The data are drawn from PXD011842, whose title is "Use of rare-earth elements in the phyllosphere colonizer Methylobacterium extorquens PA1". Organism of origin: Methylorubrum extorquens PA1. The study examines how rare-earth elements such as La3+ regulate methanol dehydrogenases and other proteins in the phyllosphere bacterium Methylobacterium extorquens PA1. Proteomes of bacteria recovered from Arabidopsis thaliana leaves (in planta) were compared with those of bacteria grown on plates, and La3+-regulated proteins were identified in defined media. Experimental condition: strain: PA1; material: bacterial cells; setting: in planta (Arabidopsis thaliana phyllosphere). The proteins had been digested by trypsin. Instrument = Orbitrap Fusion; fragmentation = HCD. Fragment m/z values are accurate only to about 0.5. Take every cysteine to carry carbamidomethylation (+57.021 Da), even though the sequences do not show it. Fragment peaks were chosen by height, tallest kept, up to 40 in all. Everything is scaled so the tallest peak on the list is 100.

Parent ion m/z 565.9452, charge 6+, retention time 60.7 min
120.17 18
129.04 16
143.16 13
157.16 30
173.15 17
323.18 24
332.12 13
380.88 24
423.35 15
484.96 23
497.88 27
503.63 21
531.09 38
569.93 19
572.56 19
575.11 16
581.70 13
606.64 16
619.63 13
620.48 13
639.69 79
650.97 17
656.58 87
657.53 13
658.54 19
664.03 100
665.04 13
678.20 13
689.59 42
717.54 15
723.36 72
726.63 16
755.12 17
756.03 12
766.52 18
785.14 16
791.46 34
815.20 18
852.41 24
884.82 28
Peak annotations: y3 (423.35), y1-H2O (129.04), b8-NH3 (723.36), a2 (173.15), F immonium (120.17)
Leading candidate: LSIQAGGLPPGWHGIHFHAVGDCSDTEKFEK
Chance of being right: 0.60